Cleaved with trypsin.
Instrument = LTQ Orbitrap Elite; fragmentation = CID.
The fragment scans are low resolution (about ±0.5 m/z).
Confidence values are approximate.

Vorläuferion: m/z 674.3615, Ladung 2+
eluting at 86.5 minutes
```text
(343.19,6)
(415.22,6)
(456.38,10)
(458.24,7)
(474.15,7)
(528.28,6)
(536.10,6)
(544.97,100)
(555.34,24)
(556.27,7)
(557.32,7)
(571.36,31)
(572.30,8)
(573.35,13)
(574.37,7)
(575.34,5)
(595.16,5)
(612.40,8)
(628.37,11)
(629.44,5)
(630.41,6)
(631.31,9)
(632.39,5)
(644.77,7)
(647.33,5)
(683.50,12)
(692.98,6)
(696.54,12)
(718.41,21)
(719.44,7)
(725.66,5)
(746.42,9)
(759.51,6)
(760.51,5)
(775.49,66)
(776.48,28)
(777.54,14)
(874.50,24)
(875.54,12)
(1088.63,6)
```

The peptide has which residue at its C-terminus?
Residue: arginine (R).

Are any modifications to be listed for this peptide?
No modification to report.

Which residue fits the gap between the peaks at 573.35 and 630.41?
The residue mass of glycine (G) is 57.02, which matches the gap of 57.06.

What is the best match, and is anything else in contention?
GTMALVGFPGEIR
Conf.: secure, 99%
Alternatives: none

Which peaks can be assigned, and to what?
y7 (775.49), y5 (571.36), y7 13C (776.48), b6-H2O (555.34), y8 or b9 (874.50), y6 (718.41), b6 (573.35), y4-H2O or b5-H2O (456.38), y5 13C (572.30), b7-H2O (612.40), y6 13C (719.44), b6-H2O 13C (556.27), b8-H2O (759.51), b7 (630.41), b4-H2O (343.19)

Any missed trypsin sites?
No site was missed.

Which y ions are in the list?
y5, y6 and y7.